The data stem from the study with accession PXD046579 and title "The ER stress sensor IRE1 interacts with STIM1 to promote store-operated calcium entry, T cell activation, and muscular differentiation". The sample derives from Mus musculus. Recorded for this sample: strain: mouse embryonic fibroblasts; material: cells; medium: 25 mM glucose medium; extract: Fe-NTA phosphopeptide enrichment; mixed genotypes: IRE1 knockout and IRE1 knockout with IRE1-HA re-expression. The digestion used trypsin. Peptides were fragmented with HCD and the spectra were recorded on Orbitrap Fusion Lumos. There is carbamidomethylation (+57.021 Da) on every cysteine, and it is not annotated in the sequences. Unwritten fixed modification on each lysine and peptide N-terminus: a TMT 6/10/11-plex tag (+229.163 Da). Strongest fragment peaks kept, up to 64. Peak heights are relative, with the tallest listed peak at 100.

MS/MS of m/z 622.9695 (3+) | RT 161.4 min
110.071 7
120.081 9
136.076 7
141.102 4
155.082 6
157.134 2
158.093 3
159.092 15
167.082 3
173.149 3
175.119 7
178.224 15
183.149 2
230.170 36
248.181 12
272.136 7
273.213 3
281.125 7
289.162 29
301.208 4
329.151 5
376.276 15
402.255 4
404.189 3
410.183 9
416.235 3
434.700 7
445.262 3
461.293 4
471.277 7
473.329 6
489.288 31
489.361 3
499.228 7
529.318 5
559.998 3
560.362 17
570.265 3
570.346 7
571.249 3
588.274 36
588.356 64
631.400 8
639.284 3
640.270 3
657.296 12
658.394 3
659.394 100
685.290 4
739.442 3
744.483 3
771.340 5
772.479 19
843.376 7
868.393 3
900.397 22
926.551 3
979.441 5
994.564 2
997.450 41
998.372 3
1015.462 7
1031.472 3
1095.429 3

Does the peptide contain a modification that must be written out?
Yes, it bears phosphorylation on S10.

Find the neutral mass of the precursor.
1865.887 Da = 3 × (m/z − 1.00728).

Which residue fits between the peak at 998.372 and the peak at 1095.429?
Here the gap is 97.057, a match for proline (P) with its residue mass of 97.053.

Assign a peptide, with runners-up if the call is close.
ATSVALPGWS(ph)PSDNR (0.99)

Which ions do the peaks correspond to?
155.082 = int(PG); 158.093 = y1-NH3; 159.092 = imm W; 175.119 = y1; 230.170 = tag ion; 272.136 = y2-NH3; 273.213 = a1; 289.162 = y2; 301.208 = b1; 329.151 = y6-H3PO4^2; 402.255 = b2; 404.189 = y3; 461.293 = a3; 471.277 = b3-H2O; 489.288 = b3; 499.228 = y9-H3PO4^2; 560.362 = a4; 570.265 = y5-H2O; 570.346 = b4-H2O; 571.249 = y5-NH3; 588.274 = y5; 588.356 = b4; 631.400 = a5; 657.296 = y6-H3PO4; 659.394 = b5; 744.483 = a6; 772.479 = b6; 843.376 = y7-H3PO4; 900.397 = y8-H3PO4; 926.551 = b8; 997.450 = y9-H3PO4; 998.372 = y8; 1095.429 = y9